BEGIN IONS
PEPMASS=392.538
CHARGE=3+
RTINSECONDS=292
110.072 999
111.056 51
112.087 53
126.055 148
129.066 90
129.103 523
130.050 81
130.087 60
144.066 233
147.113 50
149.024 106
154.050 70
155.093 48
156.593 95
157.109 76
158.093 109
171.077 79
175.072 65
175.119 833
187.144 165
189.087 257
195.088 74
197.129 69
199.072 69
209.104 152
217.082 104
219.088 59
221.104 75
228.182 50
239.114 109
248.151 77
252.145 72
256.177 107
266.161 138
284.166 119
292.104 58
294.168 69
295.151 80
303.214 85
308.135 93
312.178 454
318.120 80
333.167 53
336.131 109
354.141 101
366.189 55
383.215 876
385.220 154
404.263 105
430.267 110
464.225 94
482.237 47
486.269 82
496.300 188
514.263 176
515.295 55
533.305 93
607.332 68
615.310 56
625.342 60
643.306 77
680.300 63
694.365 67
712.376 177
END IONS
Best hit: RVEEEETKR
Estimated confidence: probable
Modifications: none; Chemical formula: C47H82N16O19; Calculated mass: 1174.5942 Da; Protein match: Dynein regulatory complex protein 1 (Drc1, Q3USS3); Residues: 109-117; Taxon: Mus musculus; Order taken from the database: R1-V2
What each peak is:
175.119  y1
303.214  y2
404.263  y3
533.305  y4
256.177  b2
385.220  b3
514.263  b4
643.306  b5
157.109  y1-18
158.093  y1-17
515.295  y4-18
228.182  a2
486.269  a4
615.310  a5
112.087  immonium R-17

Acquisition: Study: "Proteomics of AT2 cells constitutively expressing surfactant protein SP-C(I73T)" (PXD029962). Sample origin: Mus musculus. Recorded for this sample: strain: C57BL/6J; material: isolated lung alveolar type 2 cells; genotype: Sftpc I73T knock-in with Emc3 deletion in AT2 cells (I73T/CreERT;Emc3 flox/flox). The digestion used trypsin. How were the spectra acquired? On Q Exactive HF, using HCD.